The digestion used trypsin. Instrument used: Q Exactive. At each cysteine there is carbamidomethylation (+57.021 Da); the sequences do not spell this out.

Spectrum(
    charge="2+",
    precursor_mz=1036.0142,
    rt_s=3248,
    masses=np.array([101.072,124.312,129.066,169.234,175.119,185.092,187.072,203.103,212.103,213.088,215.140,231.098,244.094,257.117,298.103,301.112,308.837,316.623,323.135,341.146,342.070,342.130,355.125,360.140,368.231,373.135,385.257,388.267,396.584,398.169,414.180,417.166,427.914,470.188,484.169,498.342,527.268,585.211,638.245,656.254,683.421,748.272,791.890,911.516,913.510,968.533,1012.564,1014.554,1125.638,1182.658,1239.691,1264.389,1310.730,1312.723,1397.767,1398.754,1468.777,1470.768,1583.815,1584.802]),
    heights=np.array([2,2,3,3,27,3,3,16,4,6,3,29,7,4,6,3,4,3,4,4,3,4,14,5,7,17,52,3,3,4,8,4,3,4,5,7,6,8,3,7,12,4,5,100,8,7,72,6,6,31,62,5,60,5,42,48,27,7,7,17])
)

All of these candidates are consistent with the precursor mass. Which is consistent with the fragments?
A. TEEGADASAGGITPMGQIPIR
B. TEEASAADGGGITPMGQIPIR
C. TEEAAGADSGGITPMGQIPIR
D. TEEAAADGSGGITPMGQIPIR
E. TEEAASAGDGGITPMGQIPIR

A fits best.

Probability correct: 99%
Assignments: 911.516 -> y8, 1012.564 -> y9, 1239.691 -> y12, 1310.730 -> y13, 385.257 -> y3, 1397.767 -> y14, 1182.658 -> y11, 231.098 -> b2, 175.119 -> y1, 373.135 -> internal-EGAD, 203.103 -> a2, 683.421 -> y6, 585.211 -> b6-H2O, 414.180 -> internal-PMGQ, 368.231 -> y3-NH3, 656.254 -> b7-H2O, 244.094 -> internal-GAD, 498.342 -> y4, 1583.815 -> y16, 213.088 -> b2-H2O, 527.268 -> internal-PMGQI, 1125.638 -> y10, 360.140 -> b3, 470.188 -> b5-H2O, 342.130 -> b3-H2O, 417.166 -> b4, 215.140 -> internal-IT, 187.072 -> internal-EG, 129.066 -> internal-GA, 101.072 -> Imm-Q